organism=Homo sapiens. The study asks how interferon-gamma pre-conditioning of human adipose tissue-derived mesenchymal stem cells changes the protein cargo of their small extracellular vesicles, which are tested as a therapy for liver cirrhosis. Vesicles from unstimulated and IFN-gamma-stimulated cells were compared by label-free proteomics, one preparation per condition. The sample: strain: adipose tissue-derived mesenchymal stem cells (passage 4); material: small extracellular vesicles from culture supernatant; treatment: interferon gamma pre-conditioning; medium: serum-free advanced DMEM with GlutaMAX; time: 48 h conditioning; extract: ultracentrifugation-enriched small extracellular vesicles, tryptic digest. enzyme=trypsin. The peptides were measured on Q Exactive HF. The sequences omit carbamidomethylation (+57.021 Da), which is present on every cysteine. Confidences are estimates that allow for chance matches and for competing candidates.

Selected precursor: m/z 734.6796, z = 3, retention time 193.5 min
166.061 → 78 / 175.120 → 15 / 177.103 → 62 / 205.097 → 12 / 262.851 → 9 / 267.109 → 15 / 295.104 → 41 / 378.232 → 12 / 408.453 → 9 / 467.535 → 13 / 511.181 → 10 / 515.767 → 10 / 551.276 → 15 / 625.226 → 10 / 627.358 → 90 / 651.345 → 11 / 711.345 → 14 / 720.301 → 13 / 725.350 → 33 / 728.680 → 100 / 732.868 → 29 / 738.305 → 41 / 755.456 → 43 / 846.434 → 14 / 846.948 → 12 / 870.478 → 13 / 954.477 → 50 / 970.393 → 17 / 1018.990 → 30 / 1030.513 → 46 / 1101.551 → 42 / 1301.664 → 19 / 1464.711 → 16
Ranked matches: {"[Formyl]-HESENLYSIACDKPQQVR": "moderate"}
Labelled peaks: 166.061 b1, 175.120 y1, 267.109 a2, 295.104 b2, 378.232 y6^2+, 511.181 b4, 515.767 y8^2+, 551.276 y9^2+, 625.226 b5, 627.358 y5, 651.345 y11^2+, 720.301 b6-H2O, 728.680 precursor-H2O^3+, 732.868 y12^2+, 738.305 b6, 755.456 y6, 846.434 y14^2+, 870.478 y7, 954.477 y16^2+, 970.393 b8-H2O, 1018.990 y17^2+, 1030.513 y8, 1101.551 y9, 1301.664 y11, 1464.711 y12